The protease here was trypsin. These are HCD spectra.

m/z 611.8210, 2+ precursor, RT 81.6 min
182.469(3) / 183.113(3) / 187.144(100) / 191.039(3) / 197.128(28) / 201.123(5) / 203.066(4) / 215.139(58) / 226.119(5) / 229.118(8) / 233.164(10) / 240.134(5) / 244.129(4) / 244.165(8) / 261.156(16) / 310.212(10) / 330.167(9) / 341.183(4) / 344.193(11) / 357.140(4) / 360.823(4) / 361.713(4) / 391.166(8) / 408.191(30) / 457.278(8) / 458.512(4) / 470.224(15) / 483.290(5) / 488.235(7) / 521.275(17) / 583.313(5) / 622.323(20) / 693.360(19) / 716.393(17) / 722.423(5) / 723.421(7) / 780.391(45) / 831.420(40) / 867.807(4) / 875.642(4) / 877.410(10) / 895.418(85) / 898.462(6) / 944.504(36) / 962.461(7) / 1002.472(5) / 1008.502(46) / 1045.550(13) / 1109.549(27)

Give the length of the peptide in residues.
It contains 11 residues.

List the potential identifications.
ITIDSATLM[+15.9949]NK
Confidence in the match: very strong

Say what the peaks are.
187.144 a2+; 197.128 b2-H2O+; 201.123 internal ID-CO; 203.066 internal DS; 215.139 b2+; 229.118 internal ID; 244.129 y2-NH3+; 261.156 y2+; 310.212 b3-H2O+; 330.167 internal TID; 344.193 y3-CH4SO+; 391.166 y3-NH3+; 408.191 y3+; 457.278 y4-CH4SO+; 521.275 y4+; 583.313 b6-H2O+; 622.323 y5+; 693.360 y6+; 716.393 y7-CH4SO+; 780.391 y7+; 831.420 y8-CH4SO+; 877.410 y8-H2O+; 895.418 y8+; 944.504 y9-CH4SO+; 1008.502 y9+; 1045.550 y10-CH4SO+; 1109.549 y10+

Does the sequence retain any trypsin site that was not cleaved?
No site was missed.

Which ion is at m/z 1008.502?
You are looking at y9+ at m/z 1008.502, which corresponds to the last 9 residues (IDSATLMNK), charge 1+.